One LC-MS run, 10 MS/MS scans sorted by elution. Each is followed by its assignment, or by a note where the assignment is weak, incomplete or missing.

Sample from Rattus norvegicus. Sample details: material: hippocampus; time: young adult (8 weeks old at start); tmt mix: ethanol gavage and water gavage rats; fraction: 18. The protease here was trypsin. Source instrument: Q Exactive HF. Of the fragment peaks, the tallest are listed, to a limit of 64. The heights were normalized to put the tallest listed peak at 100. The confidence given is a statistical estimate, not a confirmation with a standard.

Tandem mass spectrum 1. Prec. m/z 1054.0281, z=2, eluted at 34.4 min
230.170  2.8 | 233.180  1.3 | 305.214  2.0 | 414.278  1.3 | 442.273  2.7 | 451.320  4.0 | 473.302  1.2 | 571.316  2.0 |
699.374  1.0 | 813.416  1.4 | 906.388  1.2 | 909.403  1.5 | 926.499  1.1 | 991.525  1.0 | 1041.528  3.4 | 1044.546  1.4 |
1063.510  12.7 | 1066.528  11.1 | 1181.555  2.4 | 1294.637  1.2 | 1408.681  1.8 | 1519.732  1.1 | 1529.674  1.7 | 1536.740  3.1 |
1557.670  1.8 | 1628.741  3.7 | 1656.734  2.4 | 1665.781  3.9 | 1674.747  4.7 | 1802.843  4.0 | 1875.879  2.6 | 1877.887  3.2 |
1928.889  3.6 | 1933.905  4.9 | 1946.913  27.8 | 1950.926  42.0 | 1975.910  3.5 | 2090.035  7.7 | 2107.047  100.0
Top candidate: (tmtpro)-HEQNIDC(cam)GGGYVK(tmtpro), carrying a sodium ion in place of a proton (+21.982 Da) at an undetermined site, high, 90%
From protein: Calreticulin (Calr, P18418) | Organism: Rattus norvegicus
Ions assigned:
2107.047,precursor
1063.510,b6
451.320,y1
1665.781,y12
1628.741,a12
1536.740,y11
442.273,b1
1656.734,b12
1181.555,y8
305.214,whole tag
571.316,b2
1408.681,y10
1557.670,b11
1529.674,a11
1044.546,y7
813.416,b4
414.278,a1
1294.637,y9
926.499,b5
699.374,b3

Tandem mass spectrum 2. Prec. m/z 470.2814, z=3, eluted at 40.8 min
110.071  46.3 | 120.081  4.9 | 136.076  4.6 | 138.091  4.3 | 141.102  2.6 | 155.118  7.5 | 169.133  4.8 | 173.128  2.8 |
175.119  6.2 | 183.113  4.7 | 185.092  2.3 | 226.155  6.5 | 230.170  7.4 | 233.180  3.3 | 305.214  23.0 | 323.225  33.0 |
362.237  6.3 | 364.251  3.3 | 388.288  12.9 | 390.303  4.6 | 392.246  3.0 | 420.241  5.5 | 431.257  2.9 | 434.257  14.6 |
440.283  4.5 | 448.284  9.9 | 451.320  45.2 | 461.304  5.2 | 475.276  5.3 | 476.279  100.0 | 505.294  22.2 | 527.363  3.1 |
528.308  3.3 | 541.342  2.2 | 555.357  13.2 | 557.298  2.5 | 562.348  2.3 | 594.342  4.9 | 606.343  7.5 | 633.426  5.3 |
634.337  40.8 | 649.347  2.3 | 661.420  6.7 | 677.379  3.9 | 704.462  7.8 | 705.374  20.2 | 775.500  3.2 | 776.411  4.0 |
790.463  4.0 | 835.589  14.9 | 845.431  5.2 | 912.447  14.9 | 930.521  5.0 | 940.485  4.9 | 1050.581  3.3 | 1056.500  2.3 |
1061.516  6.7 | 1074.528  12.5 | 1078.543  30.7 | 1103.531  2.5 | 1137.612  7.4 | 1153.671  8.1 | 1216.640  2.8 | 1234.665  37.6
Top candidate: (tmtpro)-EAEAAS(-h2o)IK(tmtpro), high, 90%
Formula: C50[13C]14H107N11[15N]4O19 | From protein: Vinculin (Vcl, P85972) | Organism: Rattus norvegicus
Ions assigned:
451.320,y1
634.337,b3
305.214,whole tag
505.294,b2
705.374,b4
434.257,b1
704.462,y4
606.343,a3
633.426,y3
845.431,b6
776.411,b5
677.379,a4
775.500,y5

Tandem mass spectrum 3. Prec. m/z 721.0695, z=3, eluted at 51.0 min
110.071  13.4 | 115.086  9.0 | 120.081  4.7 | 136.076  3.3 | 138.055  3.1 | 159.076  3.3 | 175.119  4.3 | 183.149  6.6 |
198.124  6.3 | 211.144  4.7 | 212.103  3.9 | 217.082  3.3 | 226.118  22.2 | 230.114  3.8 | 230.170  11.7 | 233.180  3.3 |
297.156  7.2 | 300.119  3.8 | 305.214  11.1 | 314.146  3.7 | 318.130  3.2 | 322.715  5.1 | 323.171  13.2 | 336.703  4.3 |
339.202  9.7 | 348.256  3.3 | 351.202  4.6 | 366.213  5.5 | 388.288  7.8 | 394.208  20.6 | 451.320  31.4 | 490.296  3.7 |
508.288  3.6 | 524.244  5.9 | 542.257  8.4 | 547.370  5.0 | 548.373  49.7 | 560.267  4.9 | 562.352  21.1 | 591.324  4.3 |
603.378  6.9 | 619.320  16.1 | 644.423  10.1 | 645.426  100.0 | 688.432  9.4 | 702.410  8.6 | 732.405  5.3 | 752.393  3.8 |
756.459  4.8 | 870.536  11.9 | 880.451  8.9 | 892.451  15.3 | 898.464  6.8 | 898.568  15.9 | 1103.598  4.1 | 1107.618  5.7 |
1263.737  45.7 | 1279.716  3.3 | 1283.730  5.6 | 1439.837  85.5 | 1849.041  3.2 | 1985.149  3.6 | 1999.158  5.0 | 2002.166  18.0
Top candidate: TATGTQPLQPPQAPQPPK(tmtpro), high, 90%
Formula: C90[13C]7H158N24[15N]2O29
Ions assigned:
645.426,y3
548.373,y2
1263.737,y9
451.320,y1
394.208,int PPQA
619.320,int PPQAPQ
323.171,int QPP
870.536,y5
305.214,whole tag
339.202,int QPL
880.451,b9-H2O
542.257,b6-H2O
297.156,int PQA
898.464,b9
560.267,b6
756.459,y4-NH3
212.103,int ATG-H2O
752.393,b8-H2O
230.114,int ATG

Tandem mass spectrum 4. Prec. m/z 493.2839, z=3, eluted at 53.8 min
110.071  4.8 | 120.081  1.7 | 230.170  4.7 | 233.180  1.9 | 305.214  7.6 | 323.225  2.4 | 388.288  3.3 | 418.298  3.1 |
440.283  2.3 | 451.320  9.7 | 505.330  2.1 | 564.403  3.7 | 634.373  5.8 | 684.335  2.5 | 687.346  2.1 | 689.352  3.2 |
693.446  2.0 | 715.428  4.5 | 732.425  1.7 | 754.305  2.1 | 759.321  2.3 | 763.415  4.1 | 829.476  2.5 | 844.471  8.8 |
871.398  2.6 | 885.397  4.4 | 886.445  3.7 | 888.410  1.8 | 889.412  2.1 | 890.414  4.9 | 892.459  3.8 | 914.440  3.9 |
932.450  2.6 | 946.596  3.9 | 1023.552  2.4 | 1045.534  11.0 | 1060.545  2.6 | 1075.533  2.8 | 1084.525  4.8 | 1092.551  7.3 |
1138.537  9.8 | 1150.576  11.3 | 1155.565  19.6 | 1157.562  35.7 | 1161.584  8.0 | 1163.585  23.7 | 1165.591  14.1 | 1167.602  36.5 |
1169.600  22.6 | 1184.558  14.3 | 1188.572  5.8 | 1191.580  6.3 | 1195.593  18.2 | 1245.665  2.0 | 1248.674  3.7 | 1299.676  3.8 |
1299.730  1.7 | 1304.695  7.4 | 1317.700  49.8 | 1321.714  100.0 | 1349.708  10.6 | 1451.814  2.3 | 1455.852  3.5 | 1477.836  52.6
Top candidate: (tmtpro)-ISEEEIK(tmtpro) and a sodium ion in place of a proton (+21.982 Da), position not fixed by the fragments, very low, 30%; else (tmtpro)-LSEEELK(tmtpro) plus a sodium ion in place of a proton (+21.982 Da), site not determined, very low, 5%
Mass alone cannot separate the I and L versions.
Ions assigned (top candidate):
1477.836,precursor
451.320,y1
844.471,y4
305.214,whole tag
634.373,b3
715.428,y3
763.415,b4
914.440,b5
886.445,a5
564.403,y2
418.298,b1
1060.545,y6
505.330,b2

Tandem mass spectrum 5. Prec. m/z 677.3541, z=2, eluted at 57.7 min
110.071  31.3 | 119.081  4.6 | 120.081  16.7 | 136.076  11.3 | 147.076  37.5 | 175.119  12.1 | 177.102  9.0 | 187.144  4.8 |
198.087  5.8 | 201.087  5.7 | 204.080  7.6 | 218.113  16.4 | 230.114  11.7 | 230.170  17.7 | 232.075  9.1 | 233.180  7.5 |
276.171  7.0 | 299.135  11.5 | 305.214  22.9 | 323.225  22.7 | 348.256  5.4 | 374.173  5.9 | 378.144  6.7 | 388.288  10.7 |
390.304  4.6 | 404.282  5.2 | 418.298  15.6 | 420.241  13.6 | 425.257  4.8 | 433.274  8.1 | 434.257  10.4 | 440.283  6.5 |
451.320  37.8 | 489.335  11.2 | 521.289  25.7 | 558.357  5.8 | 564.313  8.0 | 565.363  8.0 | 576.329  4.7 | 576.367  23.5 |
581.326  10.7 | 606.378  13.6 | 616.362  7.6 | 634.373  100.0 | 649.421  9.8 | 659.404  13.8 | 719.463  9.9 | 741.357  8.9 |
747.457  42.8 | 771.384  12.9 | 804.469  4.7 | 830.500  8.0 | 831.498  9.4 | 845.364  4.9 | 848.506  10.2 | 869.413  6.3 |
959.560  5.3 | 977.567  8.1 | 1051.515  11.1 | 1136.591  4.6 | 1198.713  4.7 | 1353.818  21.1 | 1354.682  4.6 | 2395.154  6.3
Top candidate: (tmtpro)-DTLITQC(cam)AQ, very high, 99%
Formula: C50[13C]7H97N13[15N]2O20S | From protein: SEC24 homolog C, COPII coat complex component (Sec24c, A0A0G2K626) | Organism: Rattus norvegicus
Ions assigned:
634.373,b3
747.457,b4
147.076,y1
521.289,b2
305.214,whole tag
218.113,y2
606.378,a3
420.241,b1
848.506,b5
719.463,a4
830.500,b5-H2O
616.362,b3-H2O
378.144,y3
201.087,y2-NH3
1136.591,b7

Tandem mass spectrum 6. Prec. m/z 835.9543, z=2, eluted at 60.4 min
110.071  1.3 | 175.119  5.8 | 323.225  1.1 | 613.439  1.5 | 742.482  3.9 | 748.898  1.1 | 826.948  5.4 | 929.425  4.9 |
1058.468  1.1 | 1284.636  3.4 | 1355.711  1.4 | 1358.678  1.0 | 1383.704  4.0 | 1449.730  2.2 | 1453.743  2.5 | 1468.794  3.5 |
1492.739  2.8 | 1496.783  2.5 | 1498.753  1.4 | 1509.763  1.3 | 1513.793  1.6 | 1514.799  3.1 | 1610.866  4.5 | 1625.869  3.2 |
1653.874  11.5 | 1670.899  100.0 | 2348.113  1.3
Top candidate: (tmtpro)-TSGNQDEILVIR, carrying a sodium ion in place of a proton (+21.982 Da) at an undetermined site, low, 40%
Ions assigned:
1670.899,precursor
175.119,y1
826.948,precursor-H2O++
929.425,b6
1383.704,b10
742.482,y6
1468.794,a11
1284.636,b9
1496.783,b11
613.439,y5
1355.711,a10
1058.468,b7

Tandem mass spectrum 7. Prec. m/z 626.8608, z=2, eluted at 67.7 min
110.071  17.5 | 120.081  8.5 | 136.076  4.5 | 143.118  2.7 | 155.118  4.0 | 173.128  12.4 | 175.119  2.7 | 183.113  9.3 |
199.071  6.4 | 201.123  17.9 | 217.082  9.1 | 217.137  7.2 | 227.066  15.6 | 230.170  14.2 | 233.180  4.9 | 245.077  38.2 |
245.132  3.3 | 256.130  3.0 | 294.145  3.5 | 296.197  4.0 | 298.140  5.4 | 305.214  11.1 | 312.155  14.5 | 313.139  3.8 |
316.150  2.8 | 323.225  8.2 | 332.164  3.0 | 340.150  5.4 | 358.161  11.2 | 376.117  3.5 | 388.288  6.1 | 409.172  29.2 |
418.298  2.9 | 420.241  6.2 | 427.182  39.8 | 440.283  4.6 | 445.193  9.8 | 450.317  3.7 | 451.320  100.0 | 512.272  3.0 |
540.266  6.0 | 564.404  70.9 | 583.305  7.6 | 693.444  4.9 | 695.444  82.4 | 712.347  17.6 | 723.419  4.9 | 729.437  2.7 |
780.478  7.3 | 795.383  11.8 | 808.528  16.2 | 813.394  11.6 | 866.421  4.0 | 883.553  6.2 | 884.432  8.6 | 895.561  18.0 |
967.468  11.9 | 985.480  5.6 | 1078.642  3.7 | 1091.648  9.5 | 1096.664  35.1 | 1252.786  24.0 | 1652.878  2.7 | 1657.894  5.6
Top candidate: EDISIMIK(tmtpro), very high, 99%
Formula: C49[13C]7H98N10[15N]2O17S
Ions assigned:
451.320,y1
695.444,y3
564.404,y2
427.182,b4-H2O
245.077,b2
895.561,y5
201.123,int IS
808.528,y4
227.066,b2-H2O
173.128,int IS-CO
358.161,b3
305.214,whole tag
445.193,b4
183.113,int IS-H2O
217.082,a2
217.137,int IM-CO
540.266,b5-H2O
298.140,int DIS-H2O
340.150,b3-H2O
245.132,int IM
332.164,int SIM
316.150,int DIS

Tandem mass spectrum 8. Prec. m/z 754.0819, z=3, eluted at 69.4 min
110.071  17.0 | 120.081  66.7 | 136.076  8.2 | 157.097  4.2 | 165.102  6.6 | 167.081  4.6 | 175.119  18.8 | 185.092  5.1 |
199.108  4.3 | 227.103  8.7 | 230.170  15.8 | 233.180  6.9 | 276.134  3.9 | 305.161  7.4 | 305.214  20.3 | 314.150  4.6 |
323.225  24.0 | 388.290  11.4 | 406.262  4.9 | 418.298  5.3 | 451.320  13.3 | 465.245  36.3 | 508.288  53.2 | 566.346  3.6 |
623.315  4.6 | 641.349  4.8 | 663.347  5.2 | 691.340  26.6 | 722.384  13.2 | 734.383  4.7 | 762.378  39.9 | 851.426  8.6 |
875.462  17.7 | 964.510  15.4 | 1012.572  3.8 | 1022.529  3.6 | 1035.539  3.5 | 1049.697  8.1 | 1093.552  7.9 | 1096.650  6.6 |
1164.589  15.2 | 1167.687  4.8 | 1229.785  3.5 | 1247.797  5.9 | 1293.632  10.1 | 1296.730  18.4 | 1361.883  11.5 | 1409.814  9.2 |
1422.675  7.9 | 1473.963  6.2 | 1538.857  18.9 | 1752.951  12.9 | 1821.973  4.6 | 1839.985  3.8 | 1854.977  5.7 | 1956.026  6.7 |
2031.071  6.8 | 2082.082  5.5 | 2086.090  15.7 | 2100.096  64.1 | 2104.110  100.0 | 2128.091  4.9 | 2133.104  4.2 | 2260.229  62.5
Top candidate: (tmtpro)-TK(tmtpro)EEAELEVN(deam)SVFR, very high, 99%
Formula: C87[13C]14H164N20[15N]4O33 | From protein: UMP-CMP kinase 2, mitochondrial (Cmpk2, D3ZC63) | Organism: Rattus norvegicus
Ions assigned:
120.081,immonium F
2260.229,precursor
508.288,y4
305.214,whole tag
1538.857,b8
175.119,y1
1296.730,b6
964.510,y8
1164.589,y10
722.384,y6
1752.951,b10
1293.632,y11
1409.814,b7
851.426,y7
1093.552,y9
1422.675,y12
305.161,y2-NH3
1096.650,b4
1854.977,y13
406.262,b1
1167.687,b5
1821.973,b11-H2O
623.315,y5
1839.985,b11

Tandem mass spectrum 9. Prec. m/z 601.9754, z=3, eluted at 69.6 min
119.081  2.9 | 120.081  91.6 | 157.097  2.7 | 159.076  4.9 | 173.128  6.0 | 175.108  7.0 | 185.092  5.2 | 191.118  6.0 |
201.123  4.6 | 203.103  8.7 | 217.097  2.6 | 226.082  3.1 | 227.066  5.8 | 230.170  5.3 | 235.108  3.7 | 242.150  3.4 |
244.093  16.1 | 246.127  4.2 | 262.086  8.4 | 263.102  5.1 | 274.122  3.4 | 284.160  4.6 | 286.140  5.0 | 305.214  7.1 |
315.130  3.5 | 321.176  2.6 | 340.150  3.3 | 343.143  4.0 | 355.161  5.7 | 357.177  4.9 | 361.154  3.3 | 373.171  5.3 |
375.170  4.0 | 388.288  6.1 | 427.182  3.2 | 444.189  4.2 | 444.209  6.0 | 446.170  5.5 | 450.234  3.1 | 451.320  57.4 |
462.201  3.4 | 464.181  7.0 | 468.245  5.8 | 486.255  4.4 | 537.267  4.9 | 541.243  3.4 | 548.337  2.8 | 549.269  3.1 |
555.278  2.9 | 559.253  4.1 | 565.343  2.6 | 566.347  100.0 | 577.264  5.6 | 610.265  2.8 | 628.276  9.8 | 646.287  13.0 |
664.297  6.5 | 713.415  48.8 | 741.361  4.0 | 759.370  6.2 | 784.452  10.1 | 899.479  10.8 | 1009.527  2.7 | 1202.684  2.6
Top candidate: TTTC(cam)ISLQDAFDK(tmtpro), very high, 99%
Formula: C71[13C]7H127N17[15N]2O27S | From protein: WD repeat-containing protein 7 (Wdr7, Q9ERH3) | Organism: Rattus norvegicus
Ions assigned:
566.347,y2
120.081,immonium F
451.320,y1
713.415,y3
244.093,int QD
646.287,b6-H2O
899.479,y5
784.452,y4
203.103,b2
262.086,int TC(cam)
305.214,whole tag
464.181,b4
175.108,a2
664.297,b6
759.370,b7-H2O
173.128,int IS-CO
444.209,int SLQD
577.264,b5
446.170,b4-H2O
185.092,b2-H2O
263.102,int FD
286.140,b3-H2O
357.177,int LQD
201.123,int IS
246.127,int C(cam)I-CO
559.253,b5-H2O
343.143,int C(cam)IS-H2O
375.170,int TC(cam)I
235.108,int FD-CO
315.130,int QDA
274.122,int C(cam)I
462.201,int TC(cam)IS
242.150,int LQ
361.154,int C(cam)IS
549.269,a5
548.337,y2-H2O
1009.527,y6-H2O

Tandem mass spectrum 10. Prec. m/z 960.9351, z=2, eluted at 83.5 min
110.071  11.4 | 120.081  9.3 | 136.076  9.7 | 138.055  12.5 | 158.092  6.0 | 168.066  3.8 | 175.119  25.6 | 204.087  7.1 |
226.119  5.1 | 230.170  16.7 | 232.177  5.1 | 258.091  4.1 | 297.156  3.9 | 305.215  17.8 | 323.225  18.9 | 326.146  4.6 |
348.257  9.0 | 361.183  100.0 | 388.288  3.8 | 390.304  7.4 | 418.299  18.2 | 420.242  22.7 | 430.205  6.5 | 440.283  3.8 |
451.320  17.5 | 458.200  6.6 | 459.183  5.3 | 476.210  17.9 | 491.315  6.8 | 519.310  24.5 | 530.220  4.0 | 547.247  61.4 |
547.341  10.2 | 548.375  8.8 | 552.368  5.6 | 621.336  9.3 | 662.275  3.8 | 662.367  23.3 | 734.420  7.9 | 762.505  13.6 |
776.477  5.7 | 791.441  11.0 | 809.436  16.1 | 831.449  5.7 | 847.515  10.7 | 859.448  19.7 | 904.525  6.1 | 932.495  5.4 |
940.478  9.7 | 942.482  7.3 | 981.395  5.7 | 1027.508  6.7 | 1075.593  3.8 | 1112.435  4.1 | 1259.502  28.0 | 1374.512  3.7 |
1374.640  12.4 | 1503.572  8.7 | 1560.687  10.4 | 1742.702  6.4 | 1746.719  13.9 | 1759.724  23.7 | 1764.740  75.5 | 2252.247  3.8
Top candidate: (tmtpro)-LEDFMSTMDAN(deam)GER, very high, 99%
Formula: C73[13C]7H126N18[15N]2O30S2 | From protein: Spectrin beta chain, non-erythrocytic 2 (Sptbn2, Q9QWN8) | Organism: Rattus norvegicus
Ions assigned:
361.183,y3
547.247,y5
1259.502,y11
175.119,y1
662.367,b3
418.299,b1
476.210,y4
305.215,whole tag
809.436,b4
1560.687,b11
547.341,b2
940.478,b5
120.081,immonium F
1503.572,y13
390.304,a1
1027.508,b6
458.200,y4-H2O
158.092,y1-NH3
981.395,y9
459.183,y4-NH3
1112.435,y10
530.220,y5-NH3
662.275,y6